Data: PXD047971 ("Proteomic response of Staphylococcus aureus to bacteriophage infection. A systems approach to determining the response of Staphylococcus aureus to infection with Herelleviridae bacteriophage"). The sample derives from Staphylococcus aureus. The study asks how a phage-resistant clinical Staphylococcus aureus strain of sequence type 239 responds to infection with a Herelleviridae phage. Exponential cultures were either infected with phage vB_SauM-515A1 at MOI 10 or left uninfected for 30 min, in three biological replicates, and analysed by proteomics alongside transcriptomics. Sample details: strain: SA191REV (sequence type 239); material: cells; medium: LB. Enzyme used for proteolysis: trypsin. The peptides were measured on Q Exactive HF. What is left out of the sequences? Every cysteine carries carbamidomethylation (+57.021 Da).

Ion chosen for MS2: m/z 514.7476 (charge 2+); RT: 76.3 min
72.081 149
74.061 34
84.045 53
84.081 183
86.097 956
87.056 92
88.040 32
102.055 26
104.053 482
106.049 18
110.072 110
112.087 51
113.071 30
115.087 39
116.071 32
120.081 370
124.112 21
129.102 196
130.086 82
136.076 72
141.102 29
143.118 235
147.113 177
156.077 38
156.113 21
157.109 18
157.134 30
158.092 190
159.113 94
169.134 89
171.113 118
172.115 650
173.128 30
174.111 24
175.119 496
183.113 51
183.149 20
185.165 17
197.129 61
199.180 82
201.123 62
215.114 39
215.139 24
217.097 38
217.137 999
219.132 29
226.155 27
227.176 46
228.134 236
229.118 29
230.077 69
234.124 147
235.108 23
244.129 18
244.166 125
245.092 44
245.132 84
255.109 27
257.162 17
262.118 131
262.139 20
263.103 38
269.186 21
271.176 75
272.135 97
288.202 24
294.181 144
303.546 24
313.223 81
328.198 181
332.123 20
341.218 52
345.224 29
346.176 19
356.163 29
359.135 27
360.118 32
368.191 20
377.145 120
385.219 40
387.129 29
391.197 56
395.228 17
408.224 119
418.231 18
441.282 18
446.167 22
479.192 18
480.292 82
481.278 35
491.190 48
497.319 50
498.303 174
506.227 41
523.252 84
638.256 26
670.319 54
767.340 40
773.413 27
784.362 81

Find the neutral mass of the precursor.
That works out to 1027.481 Da: (m/z − 1.00728) × 2.

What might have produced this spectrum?
MINFDNFK
Reliability: confident

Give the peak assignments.
mz,ion
147.113,y1
294.181,y2
408.224,y3
523.252,y4
670.319,y5
784.362,y6
245.132,b2
129.102,y1-H2O
130.086,y1-NH3
391.197,y3-NH3
767.340,y6-NH3
217.137,a2
377.145,internal NFD
491.190,internal NFDN
84.081,immonium K-NH3
86.097,immonium L/I
87.056,immonium N
88.040,immonium D
104.053,immonium M
120.081,immonium F

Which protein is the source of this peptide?
Nitrate reductase molybdenum cofactor assembly chaperone (TMSFP482_22660, A0A5S9EUH4), residues 1 to 8; the same sequence is also encoded elsewhere (other genes: 3).

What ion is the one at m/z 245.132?
The peak at m/z 245.132 belongs to b2, i.e. the first 2 residues (MI), charge 1+.

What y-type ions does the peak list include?
y1, y2, y3, y4, y5 and y6.

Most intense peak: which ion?
The ion a2 gives the peak at m/z 217.137; it corresponds to the first 2 residues (MI), charge 1+, minus CO.